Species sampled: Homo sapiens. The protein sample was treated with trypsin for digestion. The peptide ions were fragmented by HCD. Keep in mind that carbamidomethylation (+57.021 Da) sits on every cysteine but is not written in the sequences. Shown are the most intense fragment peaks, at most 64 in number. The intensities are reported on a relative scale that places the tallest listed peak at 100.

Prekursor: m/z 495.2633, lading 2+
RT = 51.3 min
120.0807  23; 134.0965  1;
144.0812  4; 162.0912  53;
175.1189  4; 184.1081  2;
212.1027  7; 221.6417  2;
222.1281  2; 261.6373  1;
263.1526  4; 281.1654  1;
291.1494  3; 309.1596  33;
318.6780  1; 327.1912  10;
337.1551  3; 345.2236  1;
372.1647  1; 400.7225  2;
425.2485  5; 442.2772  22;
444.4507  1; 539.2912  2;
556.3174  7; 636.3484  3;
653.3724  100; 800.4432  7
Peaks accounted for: 120.0807: immonium F, 162.0912: a1, 175.1189: y1, 184.1081: int. PN-CO, 212.1027: int. PN, 221.6417: y4 2+, 309.1596: a2, 318.6780: y6-NH3 2+, 327.1912: y6 2+, 337.1551: b2, 345.2236: y3, 400.7225: y7 2+, 425.2485: y4-NH3, 442.2772: y4, 539.2912: y5-NH3, 556.3174: y5, 636.3484: y6-NH3, 653.3724: y6, 800.4432: y7
Top hit: [Acetyl]-FFPNPGLR
Probability correct: 99%
Could also be: -
Elemental formula: C48H68N12O11
Precursor error: -1.0 ppm
Share of listed intensity explained: 94%
Protein match: Steroid 21-hydroxylase (CYP21A2, P08686)
Organism: Homo sapiens
Residues the ladder does not order: G6-L7